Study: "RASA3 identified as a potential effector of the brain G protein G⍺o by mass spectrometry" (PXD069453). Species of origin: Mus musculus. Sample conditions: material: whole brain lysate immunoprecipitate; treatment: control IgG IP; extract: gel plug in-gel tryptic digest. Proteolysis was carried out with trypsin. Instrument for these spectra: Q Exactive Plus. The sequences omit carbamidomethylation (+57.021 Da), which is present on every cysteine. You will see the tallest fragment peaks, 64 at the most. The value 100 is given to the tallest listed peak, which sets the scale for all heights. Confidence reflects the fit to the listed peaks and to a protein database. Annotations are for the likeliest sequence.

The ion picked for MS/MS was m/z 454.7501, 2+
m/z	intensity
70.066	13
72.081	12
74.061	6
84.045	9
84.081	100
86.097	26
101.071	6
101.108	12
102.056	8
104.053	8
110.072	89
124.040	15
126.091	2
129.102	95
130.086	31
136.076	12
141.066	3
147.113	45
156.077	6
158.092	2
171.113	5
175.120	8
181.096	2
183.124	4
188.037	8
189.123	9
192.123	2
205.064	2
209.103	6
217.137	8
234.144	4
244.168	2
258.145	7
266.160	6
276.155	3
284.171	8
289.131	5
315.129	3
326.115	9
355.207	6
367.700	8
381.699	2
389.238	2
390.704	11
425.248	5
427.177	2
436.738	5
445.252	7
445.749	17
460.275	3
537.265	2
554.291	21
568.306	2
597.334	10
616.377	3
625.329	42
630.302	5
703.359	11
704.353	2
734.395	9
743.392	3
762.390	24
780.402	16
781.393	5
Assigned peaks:
84.081,Imm-K-17
129.102,y1-18
110.072,Imm-H
147.113,y1
625.329,b5
130.086,y1-17
86.097,Imm-L/I
762.390,b6
554.291,b4
445.749,precursor-18^2+
101.108,Imm-K
597.334,a5
734.395,a6
84.045,Imm-E-18
102.056,Imm-E
284.171,y2
266.160,y2-18
355.207,y3
425.248,b3
183.124,b1
537.265,b4-17
381.699,b6^2+
Candidate: [Delta:H(2)C(2)]-RLEEAHK (0.80)
Neutral mass: 907.486 Da